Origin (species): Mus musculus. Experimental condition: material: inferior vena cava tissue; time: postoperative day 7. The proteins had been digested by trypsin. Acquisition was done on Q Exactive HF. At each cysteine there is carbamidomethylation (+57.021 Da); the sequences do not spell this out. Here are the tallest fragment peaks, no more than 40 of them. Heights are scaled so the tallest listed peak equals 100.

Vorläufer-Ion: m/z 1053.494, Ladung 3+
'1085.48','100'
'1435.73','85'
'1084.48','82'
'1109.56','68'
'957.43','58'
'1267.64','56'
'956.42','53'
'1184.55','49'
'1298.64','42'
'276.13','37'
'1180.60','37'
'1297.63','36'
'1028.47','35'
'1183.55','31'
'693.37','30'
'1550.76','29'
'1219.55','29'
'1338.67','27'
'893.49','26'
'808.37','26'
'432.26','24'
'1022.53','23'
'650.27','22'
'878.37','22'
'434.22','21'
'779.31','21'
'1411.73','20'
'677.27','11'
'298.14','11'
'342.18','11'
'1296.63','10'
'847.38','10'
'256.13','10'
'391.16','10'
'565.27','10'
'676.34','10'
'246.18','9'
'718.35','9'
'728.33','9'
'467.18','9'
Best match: DVFQCEVQNVNFQDPASASESINFWVK
Estimated probability: 99%
Chemical formula: C140H204N36O46S
Intensity explained: 48%
Cleavages seen: 15 of 26
From protein: Glia-derived nexin (Serpine2, Q07235)
Residues: 132-158
Residues whose order the peaks leave open: D1-C5, Q8-V10, N11-Q13, S21-I22, N23-F24, V26-K27
Assignments:
  246.18 y2
  432.26 y3
  693.37 y5
  893.49 y7
  1022.53 y8
  1109.56 y9
  1180.60 y10
  1267.64 y11
  1338.67 y12
  1435.73 y13
  1550.76 y14
  650.27 b5
  779.31 b6
  878.37 b7
  1219.55 b10
  676.34 y5-NH3
  256.13 internal PAS
  276.13 internal FQ
  342.18 internal VQN
  391.16 internal FQD